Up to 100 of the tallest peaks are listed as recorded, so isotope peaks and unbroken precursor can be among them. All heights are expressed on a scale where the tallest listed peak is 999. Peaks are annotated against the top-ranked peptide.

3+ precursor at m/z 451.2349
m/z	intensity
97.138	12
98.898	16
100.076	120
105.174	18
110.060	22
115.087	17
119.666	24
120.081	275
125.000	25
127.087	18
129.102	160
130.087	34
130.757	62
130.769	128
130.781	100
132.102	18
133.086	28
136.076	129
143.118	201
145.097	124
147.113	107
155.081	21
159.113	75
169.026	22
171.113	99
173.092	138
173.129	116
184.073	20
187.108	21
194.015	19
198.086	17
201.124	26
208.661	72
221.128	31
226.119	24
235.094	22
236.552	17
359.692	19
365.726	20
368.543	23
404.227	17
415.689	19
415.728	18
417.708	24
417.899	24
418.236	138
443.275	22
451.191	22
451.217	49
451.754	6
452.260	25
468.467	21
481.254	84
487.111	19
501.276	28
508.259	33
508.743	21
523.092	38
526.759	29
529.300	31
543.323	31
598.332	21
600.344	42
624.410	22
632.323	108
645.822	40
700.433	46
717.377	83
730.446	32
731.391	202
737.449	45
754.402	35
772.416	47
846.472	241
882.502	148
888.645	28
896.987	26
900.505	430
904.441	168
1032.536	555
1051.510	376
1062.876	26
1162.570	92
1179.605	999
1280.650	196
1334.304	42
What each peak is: 147.113 = y1, 846.472 = y6, 481.254 = y7++, 1032.536 = y8, 1179.605 = y9, 1280.650 = y10, 173.092 = b2, 129.102 = y1-H2O, 130.087 = y1-NH3, 508.259 = y8-NH3++, 1162.570 = y9-NH3, 155.081 = b2-H2O, 145.097 = a2, 120.081 = imm F
ID: ATFADMQQRRK - 99%
Mods: none
Molecular formula: C56H94N20O17S
Calculated monoisotopic mass: 1350.6827 Da
Precursor error: +0.2 ppm
Matched intensity: 43%
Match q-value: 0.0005
Measured neutral mass: 1350.683 Da
Order not shown by the fragments: M6-R10

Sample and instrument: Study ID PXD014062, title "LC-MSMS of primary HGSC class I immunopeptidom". Source organism: Homo sapiens. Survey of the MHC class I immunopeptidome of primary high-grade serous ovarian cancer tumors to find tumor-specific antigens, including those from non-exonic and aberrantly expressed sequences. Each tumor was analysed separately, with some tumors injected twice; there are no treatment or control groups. Conditions of this sample: material: ovarian tumor tissue; clinical group: high-grade serous ovarian carcinoma; extract: MHC class I immunoprecipitated peptides (W6/32). The experiment did not involve protease digestion of the sample. The measurements were made on Q Exactive HF.